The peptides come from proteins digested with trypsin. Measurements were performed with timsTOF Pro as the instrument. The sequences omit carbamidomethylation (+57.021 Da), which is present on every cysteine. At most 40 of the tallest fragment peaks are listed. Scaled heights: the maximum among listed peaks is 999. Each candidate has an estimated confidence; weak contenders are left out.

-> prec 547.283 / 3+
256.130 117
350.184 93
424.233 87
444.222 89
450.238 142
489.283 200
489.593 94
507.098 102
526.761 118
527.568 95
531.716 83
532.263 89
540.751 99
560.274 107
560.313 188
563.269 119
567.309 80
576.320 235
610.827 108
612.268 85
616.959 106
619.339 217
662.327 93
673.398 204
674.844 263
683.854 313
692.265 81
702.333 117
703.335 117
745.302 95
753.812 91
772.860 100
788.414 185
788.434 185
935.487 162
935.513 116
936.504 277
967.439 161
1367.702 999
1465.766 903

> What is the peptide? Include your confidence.
SSVESSKFDLANSLR (very strong, 99%)

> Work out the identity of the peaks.
b3-H2O = 256.130, int. SSKF = 450.238, y4 = 489.283, y5 = 560.313, y10-NH3++ = 567.309, y11-NH3++ = 610.827, y11++ = 619.339, y6 = 673.398, y12-H2O++ = 674.844, y12++ = 683.854, y7 = 788.434, y8 = 935.487, b9 = 967.439, y13 = 1465.766

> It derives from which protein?
Cytosol non-specific dipeptidase (BKM63_12965, A0A1J7BS54), residues 367 to 381; it is shared, with other genes numbering 1.

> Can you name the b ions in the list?
b9.

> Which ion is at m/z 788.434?
m/z 788.434 is identified as y7, representing the last 7 residues (DLANSLR), charge 1+.